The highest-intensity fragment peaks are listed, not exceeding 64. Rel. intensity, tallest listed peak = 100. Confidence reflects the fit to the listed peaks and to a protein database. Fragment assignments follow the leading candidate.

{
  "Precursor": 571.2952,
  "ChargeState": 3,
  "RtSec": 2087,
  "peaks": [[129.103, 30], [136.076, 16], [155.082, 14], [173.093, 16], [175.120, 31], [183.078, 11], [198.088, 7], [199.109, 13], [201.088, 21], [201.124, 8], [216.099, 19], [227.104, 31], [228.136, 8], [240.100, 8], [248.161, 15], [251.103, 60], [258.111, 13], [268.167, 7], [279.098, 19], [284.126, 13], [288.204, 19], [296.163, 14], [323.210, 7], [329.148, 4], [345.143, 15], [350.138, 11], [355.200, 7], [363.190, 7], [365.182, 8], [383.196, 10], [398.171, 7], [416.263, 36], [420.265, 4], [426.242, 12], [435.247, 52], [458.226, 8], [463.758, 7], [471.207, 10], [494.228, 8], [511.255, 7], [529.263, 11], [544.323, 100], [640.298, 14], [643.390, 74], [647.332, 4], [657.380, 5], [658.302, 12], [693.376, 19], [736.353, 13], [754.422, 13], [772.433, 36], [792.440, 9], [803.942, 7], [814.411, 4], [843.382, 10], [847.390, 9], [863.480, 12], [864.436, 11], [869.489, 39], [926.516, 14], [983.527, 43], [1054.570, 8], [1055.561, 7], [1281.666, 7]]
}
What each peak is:
y1 +R: 175.120
y2 +L: 288.204
y3 +Q: 416.263
y4 +Q: 544.323
y5 +V: 643.390
y6 +E: 772.433
y7 +P: 869.489
y7²⁺: 435.247
y8 +G: 926.516
y8²⁺: 463.758
y9 +G: 983.527
y10 +A: 1054.570
b2 +EA: 201.088
b5 +LSQ: 529.263
b6 +E: 658.302
b9 +AGG: 843.382
y6-H2O: 754.422
y7-H2O²⁺: 426.242
y12-H2O²⁺: 647.332
b2-H2O: 183.078
b3-H2O: 296.163
b4-H2O: 383.196
b5-H2O: 511.255
b6-H2O: 640.298
a2: 173.093
int GP: 155.082
int SQ-H2O: 198.088
int PE-CO: 199.109
int LS: 201.124
int SQ: 216.099
int PE: 227.104
int VQ: 228.136
int QE-H2O: 240.100
int QE: 258.111
int GPE: 284.126
int QEA: 329.148
int SQE: 345.143
int LSQE: 458.226
Best hit: EALSQEAGGPEVQQLR - 99%
PTMs: none
Error: +5.9 ppm
Share of listed intensity explained: 71%
Backbone bonds with an ion: 12 of 15
Protein: Kelch-like protein 42 (KLHL42, Q9P2K6)
Location: 40-55
Order taken from the database: E1-A2, L3-Q5

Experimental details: Source species: Homo sapiens. The proteins had been digested by trypsin. Fragmentation = HCD.